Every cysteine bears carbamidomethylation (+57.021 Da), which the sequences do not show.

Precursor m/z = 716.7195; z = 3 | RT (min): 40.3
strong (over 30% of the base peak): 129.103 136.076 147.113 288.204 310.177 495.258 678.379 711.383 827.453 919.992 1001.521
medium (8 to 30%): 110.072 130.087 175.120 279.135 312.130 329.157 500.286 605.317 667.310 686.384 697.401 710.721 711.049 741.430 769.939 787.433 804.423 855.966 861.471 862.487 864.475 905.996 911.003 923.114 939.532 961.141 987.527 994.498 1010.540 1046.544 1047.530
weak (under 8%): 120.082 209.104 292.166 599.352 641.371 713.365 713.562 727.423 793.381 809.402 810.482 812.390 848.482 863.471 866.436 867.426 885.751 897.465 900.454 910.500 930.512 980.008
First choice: DGRVLGVLEVSRSIGDGQYK
Confidence: 99%
Other possibilities: -
Molecular formula: C92H154N28O31; Error: +1.5 ppm; Share of listed intensity explained: 66%; Organism: Homo sapiens; Residues the ladder does not order: G2-R3, V4-L5, G6-V7, V10-R12, S13-I14
Peak annotations:
m/z 147.113: y1
m/z 310.177: y2
m/z 495.258: y4
m/z 667.310: y6
m/z 867.426: y8
m/z 605.317: y11 2+
m/z 804.423: y15 2+
m/z 910.500: y17 2+
m/z 678.379: y19 3+
m/z 329.157: b3
m/z 697.401: b7
m/z 810.482: b8
m/z 939.532: b9
m/z 641.371: b12 2+
m/z 741.430: b14 2+
m/z 769.939: b15 2+
m/z 827.453: b16 2+
m/z 855.966: b17 2+
m/z 919.992: b18 2+
m/z 1001.521: b19 2+
m/z 129.103: y1-H2O
m/z 130.087: y1-NH3
m/z 292.166: y2-H2O
m/z 312.130: b3-NH3
m/z 710.721: precursor-H2O 3+
m/z 711.049: precursor-NH3 3+
m/z 136.076: immonium Y
m/z 711.383: precursor-NH3 3+ isotope

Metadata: The biological source of the sample is Homo sapiens. Protease for the digest: trypsin. Note that fragmentation was by HCD.